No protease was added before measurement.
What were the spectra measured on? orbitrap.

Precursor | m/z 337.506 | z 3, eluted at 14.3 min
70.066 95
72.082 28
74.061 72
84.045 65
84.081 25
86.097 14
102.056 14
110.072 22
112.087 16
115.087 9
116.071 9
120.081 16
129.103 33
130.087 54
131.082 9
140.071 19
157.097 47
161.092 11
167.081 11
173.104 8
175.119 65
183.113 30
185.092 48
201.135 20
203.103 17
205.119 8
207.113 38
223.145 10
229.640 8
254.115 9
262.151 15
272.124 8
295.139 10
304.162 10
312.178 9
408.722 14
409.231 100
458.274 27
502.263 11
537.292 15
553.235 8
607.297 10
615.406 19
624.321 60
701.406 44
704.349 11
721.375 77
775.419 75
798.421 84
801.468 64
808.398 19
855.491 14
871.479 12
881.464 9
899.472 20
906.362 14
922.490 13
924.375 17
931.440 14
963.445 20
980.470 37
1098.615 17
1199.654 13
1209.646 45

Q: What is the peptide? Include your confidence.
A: TTSPSQPHR
Assignment confidence: secure

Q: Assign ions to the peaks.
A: 70.066 -> immonium P | 74.061 -> a_1 | 84.045 -> immonium Q-NH3 | 110.072 -> immonium H | 112.087 -> immonium R-NH3 | 175.119 -> y_1 | 185.092 -> b_2-H2O | 203.103 -> b_2 | 205.119 -> y_3++ | 272.124 -> b_3-H2O | 312.178 -> y_2 | 409.231 -> y_3 | 537.292 -> y_4 | 607.297 -> y_5-NH3 | 624.321 -> y_5 | 704.349 -> y_6-NH3 | 721.375 -> y_6